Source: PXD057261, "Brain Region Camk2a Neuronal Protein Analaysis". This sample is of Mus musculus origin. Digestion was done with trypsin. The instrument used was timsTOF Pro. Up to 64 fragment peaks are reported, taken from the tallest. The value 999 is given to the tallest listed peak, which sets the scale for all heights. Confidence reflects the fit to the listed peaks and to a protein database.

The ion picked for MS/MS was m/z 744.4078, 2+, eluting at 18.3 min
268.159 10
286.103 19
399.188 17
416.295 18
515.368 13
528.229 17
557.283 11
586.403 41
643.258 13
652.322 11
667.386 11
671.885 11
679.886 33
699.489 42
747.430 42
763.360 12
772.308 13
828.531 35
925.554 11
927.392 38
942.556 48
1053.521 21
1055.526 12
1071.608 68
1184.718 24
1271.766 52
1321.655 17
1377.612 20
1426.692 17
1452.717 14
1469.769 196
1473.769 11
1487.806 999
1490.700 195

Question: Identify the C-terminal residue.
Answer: Lysine, K.

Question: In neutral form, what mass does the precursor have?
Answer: 1486.801 Da = 2 × (m/z − 1.00728).

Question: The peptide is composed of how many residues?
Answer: It has 13 residues.

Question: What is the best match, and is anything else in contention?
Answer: ESSIENEIAVLRK (99%)

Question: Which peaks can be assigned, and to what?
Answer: 416.295 = y3, 515.368 = y4, 586.403 = y5, 699.489 = y6, 828.531 = y7, 1071.608 = y9, 1184.718 = y10, 679.886 = y12^2+, 925.554 = y8-NH3, 286.103 = b3-H2O, 399.188 = b4-H2O, 528.229 = b5-H2O, 643.258 = b6-NH3, 772.308 = b7-NH3, 1487.806 = p

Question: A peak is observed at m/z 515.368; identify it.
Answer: mz=515.368; ion=y4; description=the last 4 residues (VLRK), charge 1+

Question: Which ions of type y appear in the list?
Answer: y3, y4, y5, y6, y7, y9, y10 and y12.

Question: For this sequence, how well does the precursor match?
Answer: Computed m/z 744.4068, giving +1.3 ppm error.